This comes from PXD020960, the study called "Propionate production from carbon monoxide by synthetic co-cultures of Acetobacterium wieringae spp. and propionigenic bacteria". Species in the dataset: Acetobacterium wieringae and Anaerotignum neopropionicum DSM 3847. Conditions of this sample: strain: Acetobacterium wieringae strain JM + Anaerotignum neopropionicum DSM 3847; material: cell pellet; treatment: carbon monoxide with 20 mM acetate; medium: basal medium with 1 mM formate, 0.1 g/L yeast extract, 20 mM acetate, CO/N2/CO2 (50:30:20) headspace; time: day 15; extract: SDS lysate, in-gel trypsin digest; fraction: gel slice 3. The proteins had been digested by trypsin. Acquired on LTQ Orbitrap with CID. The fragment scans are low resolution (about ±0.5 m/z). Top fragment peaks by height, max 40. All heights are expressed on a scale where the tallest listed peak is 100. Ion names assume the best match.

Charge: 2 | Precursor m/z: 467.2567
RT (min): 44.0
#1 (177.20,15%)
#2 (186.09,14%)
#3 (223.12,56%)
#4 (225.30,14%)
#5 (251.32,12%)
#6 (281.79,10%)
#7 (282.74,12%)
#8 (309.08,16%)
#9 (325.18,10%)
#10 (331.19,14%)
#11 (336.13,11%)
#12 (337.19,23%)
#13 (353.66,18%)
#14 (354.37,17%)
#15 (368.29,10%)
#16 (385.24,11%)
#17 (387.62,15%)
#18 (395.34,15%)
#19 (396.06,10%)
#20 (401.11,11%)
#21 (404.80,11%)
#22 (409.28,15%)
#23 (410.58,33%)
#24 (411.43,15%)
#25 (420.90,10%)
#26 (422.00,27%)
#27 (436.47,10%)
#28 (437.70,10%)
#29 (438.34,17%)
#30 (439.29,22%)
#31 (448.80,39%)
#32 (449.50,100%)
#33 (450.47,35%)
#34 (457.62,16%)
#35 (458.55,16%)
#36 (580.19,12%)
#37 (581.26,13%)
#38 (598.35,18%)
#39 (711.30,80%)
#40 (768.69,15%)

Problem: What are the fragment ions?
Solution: 223.12 -> y2 +GF, 336.13 -> y3 +I, 449.50 -> y4 +I, 598.35 -> b6, 711.30 -> b7 +I, 581.26 -> b6-NH3, 450.47 -> y4 isotope

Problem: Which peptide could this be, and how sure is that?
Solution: IGAENIIGF
P(correct): 0.98